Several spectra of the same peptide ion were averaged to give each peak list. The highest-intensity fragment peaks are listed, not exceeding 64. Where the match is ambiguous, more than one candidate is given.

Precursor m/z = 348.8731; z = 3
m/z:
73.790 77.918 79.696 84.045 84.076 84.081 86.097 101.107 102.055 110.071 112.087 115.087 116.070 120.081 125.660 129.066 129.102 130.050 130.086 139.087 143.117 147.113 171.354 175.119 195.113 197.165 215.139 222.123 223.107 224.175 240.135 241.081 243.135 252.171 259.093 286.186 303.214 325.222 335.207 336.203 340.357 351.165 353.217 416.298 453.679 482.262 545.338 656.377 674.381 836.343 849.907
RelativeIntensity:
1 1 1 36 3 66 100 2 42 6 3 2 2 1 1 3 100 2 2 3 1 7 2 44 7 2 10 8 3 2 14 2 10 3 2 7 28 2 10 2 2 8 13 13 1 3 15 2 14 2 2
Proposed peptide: ELKEEIRK [fairly confident]
Modified residues: none
Formula: C45H81N13O15
Monoisotopic mass: 1043.5975 Da
Explained intensity: 77%
Protein: Centrosomal protein of 131 kDa (Cep131, Q62036)
Location: 864-871
Species: Mus musculus
Residues the ladder does not order: E1-L2
Interpreted peaks:
y1-18	129.102
immonium L/I	86.097
immonium K-17	84.081
a1	102.055
immonium E-18	84.045
y2	303.214
y4	545.338
y5	674.381
y3	416.298
b3-18	353.217
a2	215.139
b2	243.135
y2-17	286.186
y1	147.113
b4-18	482.262
immonium R-17	112.087
internal EE	259.093
immonium K	101.107
internal EE-18	241.081
y1-17	130.086
y5-18	656.377

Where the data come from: The sample material stems from Mus musculus. The technique used to fragment the peptides was HCD.